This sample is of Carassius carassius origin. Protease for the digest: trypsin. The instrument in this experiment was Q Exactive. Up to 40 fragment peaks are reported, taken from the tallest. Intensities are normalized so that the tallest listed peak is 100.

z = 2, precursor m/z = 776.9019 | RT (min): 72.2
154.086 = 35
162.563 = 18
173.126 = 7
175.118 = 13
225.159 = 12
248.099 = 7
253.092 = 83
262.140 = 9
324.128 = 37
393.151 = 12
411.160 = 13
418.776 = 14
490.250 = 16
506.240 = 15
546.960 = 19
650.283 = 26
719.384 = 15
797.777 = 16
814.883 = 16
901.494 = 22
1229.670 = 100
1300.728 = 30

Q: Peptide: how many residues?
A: The peptide has 14 residues.

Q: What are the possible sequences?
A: DHASIQINIAEVDK, 0.99

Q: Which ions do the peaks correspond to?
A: b2 = 253.092, y2 = 262.140, b3 = 324.128, b4-H2O = 393.151, b4 = 411.160, y4 = 490.250, b5-H2O = 506.240, y13++ = 719.384, y8 = 901.494, y11 = 1229.670

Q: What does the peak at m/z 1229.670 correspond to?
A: m/z 1229.670: y11, the last 11 residues (SIQINIAEVDK), charge 1+.